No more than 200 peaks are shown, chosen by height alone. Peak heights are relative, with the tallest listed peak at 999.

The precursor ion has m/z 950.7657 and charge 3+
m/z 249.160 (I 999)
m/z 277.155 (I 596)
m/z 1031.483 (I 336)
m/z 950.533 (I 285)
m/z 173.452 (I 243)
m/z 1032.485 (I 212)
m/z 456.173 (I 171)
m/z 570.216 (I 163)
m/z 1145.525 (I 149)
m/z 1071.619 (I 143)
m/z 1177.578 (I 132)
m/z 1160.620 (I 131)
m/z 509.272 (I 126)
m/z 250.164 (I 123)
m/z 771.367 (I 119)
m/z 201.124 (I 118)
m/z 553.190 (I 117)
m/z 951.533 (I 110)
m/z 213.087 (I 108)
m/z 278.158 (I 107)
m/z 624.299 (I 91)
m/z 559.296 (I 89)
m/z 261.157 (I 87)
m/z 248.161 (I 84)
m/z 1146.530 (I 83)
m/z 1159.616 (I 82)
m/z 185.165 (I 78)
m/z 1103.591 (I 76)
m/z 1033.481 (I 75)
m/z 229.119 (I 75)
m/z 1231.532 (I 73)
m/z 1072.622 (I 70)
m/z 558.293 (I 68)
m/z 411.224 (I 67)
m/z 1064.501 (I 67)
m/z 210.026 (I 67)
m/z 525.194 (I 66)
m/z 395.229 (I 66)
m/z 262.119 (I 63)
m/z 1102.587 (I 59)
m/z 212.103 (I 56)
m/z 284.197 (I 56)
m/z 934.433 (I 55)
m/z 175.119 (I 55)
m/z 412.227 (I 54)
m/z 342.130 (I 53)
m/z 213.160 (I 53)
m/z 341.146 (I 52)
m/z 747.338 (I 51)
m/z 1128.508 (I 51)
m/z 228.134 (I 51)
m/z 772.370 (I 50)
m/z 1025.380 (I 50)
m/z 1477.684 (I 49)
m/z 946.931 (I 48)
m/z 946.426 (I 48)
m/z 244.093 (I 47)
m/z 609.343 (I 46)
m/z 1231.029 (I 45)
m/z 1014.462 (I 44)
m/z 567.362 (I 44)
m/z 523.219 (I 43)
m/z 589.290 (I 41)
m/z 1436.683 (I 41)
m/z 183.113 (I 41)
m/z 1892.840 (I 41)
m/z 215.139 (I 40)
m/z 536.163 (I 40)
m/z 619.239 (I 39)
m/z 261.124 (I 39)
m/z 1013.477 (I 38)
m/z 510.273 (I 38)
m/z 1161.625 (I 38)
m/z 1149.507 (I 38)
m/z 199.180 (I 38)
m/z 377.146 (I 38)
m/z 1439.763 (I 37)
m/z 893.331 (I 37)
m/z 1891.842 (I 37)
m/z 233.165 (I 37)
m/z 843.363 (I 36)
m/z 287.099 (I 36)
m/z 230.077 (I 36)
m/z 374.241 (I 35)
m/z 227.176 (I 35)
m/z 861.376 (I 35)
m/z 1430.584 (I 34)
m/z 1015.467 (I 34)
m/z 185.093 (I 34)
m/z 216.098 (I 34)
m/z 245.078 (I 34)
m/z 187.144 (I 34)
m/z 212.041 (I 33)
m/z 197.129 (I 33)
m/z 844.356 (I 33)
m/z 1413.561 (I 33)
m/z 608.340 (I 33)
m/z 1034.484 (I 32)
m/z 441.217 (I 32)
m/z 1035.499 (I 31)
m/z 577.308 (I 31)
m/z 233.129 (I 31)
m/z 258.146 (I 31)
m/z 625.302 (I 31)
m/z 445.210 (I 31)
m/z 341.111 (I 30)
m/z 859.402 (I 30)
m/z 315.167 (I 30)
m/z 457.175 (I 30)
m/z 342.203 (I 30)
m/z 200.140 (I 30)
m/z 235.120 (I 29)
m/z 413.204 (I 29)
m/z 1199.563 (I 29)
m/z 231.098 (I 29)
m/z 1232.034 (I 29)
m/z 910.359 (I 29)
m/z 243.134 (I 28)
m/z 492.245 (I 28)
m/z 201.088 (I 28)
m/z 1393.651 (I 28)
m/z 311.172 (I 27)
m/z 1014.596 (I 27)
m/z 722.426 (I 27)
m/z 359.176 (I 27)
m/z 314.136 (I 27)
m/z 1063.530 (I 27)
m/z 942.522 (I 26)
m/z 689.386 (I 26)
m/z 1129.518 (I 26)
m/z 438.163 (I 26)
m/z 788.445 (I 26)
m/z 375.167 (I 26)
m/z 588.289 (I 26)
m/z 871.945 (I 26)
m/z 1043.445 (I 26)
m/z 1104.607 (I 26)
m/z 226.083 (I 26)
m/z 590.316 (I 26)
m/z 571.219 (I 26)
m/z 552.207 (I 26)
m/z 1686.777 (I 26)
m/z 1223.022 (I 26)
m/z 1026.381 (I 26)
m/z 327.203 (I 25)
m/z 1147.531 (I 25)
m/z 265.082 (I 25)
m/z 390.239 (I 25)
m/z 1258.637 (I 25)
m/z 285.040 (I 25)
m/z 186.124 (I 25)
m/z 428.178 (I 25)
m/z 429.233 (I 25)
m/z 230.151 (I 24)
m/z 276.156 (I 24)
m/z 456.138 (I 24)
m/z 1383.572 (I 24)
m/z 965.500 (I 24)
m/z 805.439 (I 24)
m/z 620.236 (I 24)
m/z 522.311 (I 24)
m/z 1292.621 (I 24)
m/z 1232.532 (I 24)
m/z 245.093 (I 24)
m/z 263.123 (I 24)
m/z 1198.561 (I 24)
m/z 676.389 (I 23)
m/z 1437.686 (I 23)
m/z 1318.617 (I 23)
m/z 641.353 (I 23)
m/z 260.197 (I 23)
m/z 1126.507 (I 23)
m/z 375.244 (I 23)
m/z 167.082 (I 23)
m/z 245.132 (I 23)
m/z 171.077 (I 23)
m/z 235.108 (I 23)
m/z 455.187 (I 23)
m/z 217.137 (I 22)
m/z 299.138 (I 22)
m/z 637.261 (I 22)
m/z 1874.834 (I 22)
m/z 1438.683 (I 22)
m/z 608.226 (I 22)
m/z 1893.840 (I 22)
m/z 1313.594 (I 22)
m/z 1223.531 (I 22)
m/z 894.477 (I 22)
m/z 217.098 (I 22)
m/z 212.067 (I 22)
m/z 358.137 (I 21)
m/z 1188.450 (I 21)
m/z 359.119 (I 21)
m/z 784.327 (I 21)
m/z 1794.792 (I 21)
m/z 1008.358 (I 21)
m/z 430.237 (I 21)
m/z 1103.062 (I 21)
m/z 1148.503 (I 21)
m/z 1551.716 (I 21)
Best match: YIIPDENNPNEDYKNPYFDNFTK (0.99)
Modifications: none
Molecular formula: C130H180N30O43
Share of listed intensity explained: 45%
Bond coverage: 14 of 22
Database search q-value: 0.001
Protein match: Heptosyltransferase (HMPREF0397_2063, D5RFS8)
Position in protein: 302-324
Organism: Fusobacterium nucleatum
Explained peaks: 230.151 y2-H2O, 248.161 y2, 249.160 a2, 250.164 a2 isotope, 277.155 b2, 278.158 b2 isotope, 341.111 int. DEN-H2O, 341.146 int. PNE, 342.130 int. PDE, 358.137 int. ENN, 359.119 int. DEN, 375.167 int. NPY, 377.146 int. FDN, 390.239 b3, 395.229 y3, 455.187 int. ENNP, 456.173 int. PDEN, 457.175 int. PDEN isotope, 492.245 y4-NH3, 509.272 y4, 510.273 y4 isotope, 523.219 int. PYFD, 570.216 int. PDENN, 571.219 int. PDENN isotope, 619.239 int. PNEDY, 624.299 y5, 625.302 y5 isotope, 637.261 int. PYFDN, 771.367 y6, 772.370 y6 isotope, 784.327 int. PYFDNF, 934.433 y7, 946.426 y15++, 946.931 y15++ isotope, 1013.477 y8-H2O, 1014.462 y8-NH3, 1015.467 y8-NH3 isotope, 1031.483 y8, 1032.485 y8 isotope, 1033.481 y8 2nd isotope, 1034.484 y8 3rd isotope, 1128.508 y9-NH3, 1129.518 y9-NH3 isotope, 1145.525 y9, 1146.530 y9 isotope, 1147.531 y9 2nd isotope, 1231.029 y20++, 1231.532 y20++ isotope, 1232.034 y20++ 2nd isotope, 1232.532 y20++ 3rd isotope, 1436.683 y11, 1437.686 y11 isotope, 1438.683 y11 2nd isotope, 1551.716 y12, 1794.792 y14, 1874.834 y15-NH3, 1891.842 y15, 1892.840 y15 isotope, 1893.840 y15 2nd isotope

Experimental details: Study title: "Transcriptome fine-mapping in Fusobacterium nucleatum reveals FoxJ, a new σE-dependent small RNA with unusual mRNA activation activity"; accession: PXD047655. Species sampled: Fusobacterium nucleatum subsp. nucleatum ATCC 23726. Sample conditions: strain: ATCC 23726; material: cells; genome: NZ_CP028109.1. Digest: trypsin. Which instrument and fragmentation? Orbitrap Fusion and HCD.